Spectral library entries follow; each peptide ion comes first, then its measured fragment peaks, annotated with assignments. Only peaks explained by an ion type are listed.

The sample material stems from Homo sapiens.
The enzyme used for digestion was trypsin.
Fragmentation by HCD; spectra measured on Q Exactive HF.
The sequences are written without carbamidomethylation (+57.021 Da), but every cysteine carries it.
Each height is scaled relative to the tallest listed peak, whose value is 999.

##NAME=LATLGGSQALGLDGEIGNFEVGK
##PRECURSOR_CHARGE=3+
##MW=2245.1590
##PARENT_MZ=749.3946
101.071	342 = immonium Q
102.055	396 = immonium E
120.081	999 = immonium F
129.102	645 = y1-H2O
130.086	321 = y1-NH3
147.113	556 = y1
157.133	287 = a2
185.128	477 = b2
187.107	194 = y2-NH3
204.135	790 = y2
242.149	259 = int ALG
268.166	314 = b3-H2O
286.140	321 = int GLD
286.174	203 = b3
302.097	351 = int DGE
303.201	509 = y3
432.240	343 = y4
579.315	259 = y5
693.353	252 = y6
781.410	298 = b9-H2O
799.422	427 = b9
863.468	632 = y8
894.503	235 = b10-H2O
992.488	186 = y9
1022.506	421 = y21-H2O++
1049.524	384 = y10
1164.548	535 = y11
ID confidence: 99%

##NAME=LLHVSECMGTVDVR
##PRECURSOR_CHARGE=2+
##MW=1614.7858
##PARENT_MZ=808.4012
110.072	567 = immonium H
175.119	189 = y1
199.181	65 = a2
209.140	280 = int HV-CO
237.134	299 = int HV
251.150	69 = int LH
274.187	999 = y2
346.224	117 = b3-H2O
364.234	988 = b3
389.215	41 = y3
435.307	75 = a4
463.305	194 = b4
550.337	44 = b5
646.354	89 = y6
695.315	373 = y12++
777.394	68 = y7
937.421	154 = y8
1066.465	138 = y9
1153.497	941 = y10
1235.542	118 = y11-NH3
1252.565	416 = y11
1342.609	59 = b12
1389.636	53 = y12
ID confidence: 99%